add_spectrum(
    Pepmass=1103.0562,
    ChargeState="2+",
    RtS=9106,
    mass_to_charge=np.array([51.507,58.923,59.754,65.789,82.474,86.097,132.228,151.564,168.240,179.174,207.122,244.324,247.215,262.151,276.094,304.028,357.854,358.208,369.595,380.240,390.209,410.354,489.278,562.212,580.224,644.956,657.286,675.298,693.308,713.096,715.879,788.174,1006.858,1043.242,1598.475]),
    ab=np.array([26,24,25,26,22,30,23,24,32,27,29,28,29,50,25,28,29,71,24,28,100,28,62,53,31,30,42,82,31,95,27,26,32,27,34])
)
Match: ESFDTILDPLADSLGAAVGASR (about even)
Fragment annotation: [(86.097, "immonium L/I"), (262.151, "y2"), (390.209, "y4"), (489.278, "y5"), (562.212, "b5-H2O"), (580.224, "b5"), (675.298, "b6-H2O"), (693.308, "b6")]

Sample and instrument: The specimen is from Cryptococcus neoformans VNI. The study asks how combined iron and copper exposure changes the cytoplasmic proteome of two clinical isolates of Cryptococcus neoformans var. grubii VNI with high and low pathogenicity. Each isolate was grown in minimal medium with or without 50 µM iron plus 500 µM copper, in four biological replicates, and the conditions were compared by label-free quantitative proteomics. Sample details: strain: clinical isolate 2807 (VNI); material: cytoplasmic protein extract of yeast cells; medium: minimal medium. Proteins were subjected to digestion with trypsin. Acquisition instrument: Q Exactive HF.